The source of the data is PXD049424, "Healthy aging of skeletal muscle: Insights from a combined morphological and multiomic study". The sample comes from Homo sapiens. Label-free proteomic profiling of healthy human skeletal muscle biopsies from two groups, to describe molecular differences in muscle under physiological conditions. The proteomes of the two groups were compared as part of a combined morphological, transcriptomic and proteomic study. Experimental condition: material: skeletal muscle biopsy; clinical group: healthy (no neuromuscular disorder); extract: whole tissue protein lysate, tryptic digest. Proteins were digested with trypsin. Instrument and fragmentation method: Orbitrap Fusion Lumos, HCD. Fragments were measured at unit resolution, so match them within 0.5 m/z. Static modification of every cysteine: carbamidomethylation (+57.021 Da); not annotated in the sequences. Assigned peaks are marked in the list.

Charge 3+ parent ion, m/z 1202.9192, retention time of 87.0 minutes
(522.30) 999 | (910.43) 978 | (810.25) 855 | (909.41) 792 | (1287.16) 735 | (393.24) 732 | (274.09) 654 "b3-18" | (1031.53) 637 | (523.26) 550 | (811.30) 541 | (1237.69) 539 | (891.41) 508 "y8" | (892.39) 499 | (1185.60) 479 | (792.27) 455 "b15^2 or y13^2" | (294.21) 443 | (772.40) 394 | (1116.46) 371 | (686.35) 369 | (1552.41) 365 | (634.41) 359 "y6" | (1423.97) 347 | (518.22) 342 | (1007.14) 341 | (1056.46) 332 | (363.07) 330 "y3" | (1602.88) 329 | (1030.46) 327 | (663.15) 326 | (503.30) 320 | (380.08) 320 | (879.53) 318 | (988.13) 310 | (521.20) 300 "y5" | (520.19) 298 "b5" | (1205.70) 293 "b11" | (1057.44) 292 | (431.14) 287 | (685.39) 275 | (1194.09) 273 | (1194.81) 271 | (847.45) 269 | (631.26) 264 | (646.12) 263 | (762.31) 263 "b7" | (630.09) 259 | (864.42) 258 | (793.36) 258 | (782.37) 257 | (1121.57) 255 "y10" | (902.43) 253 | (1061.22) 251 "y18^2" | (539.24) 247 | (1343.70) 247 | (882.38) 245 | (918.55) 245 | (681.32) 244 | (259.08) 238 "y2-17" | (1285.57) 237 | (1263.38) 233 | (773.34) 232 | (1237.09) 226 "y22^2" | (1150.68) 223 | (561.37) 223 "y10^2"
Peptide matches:
#1 GSFIDLECIVAGSHPISIQWFKDDQEISASEK (90%)
Modified residues: only the fixed ones
Monoisotopic mass: 3605.7348 Da
Precursor error: +0.3 ppm
Source protein: Titin (TTN, Q8WZ42)
Observed mass: 3605.736 Da
Residues the ladder does not order: G1-D5, L6-E7, C8-V10, G12-H14, P15-K22, Q25-E26, S28-A29, S30-K32